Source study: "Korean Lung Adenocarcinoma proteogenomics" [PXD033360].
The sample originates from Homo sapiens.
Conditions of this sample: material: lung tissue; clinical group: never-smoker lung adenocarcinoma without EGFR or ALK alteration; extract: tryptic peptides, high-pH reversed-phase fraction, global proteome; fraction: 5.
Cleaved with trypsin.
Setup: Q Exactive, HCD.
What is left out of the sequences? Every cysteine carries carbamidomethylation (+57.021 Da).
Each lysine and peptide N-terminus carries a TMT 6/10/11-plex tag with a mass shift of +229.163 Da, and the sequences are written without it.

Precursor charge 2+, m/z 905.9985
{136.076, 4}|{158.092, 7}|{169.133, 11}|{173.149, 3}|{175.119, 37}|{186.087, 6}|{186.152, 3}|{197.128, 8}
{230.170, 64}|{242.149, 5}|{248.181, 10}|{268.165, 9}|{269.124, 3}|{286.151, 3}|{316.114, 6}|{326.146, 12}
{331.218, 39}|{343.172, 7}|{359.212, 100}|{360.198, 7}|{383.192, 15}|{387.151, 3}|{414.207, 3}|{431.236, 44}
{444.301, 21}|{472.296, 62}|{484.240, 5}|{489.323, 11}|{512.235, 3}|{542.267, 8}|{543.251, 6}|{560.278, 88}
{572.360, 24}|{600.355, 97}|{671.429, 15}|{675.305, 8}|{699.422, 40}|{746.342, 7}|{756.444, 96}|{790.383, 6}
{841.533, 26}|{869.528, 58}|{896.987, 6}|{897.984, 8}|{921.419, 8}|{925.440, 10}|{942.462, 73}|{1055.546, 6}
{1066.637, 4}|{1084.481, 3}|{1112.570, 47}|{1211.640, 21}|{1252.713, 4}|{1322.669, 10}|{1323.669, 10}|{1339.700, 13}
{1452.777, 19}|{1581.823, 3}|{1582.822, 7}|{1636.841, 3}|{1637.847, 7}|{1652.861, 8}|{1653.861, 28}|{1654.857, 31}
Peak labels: y1-NH3 = 158.092, internal PV-CO = 169.133, y1 = 175.119, internal GQ = 186.087, internal PV = 197.128, intact tag = 230.170, internal LQ = 242.149, internal GIP = 268.165, y2-NH3 = 286.151, internal ADE = 316.114, a1 = 331.218, y3-NH3 = 343.172, b1 = 359.212, y3 = 360.198, internal PVAD = 383.192, internal ADEA = 387.151, y4-NH3 = 414.207, y4 = 431.236, a2 = 444.301, b2 = 472.296, internal PVADE = 512.235, y5-H2O = 542.267, y5-NH3 = 543.251, y5 = 560.278, a3 = 572.360, b3 = 600.355, a4 = 671.429, y6 = 675.305, b4 = 699.422, y7 = 746.342, b5 = 756.444, a6 = 841.533, b6 = 869.528, prec-H2O++ = 896.987, y9-NH3 = 925.440, y9 = 942.462, y10 = 1055.546, y11 = 1112.570, y12 = 1211.640, y13-NH3 = 1322.669, y13-NH3 isotope = 1323.669, y13 = 1339.700, y14 = 1452.777
What it could be:
  ELQVGIPVADEAGQR (almost certain, 99%)
PTMs: only the fixed ones
Molecular formula: C75[13C]4H132N21[15N]O26
Explained intensity: 87%
Backbone bonds with an ion: 12 of 14
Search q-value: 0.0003
Taxon: Homo sapiens
Precursor neutral mass: 1809.982 Da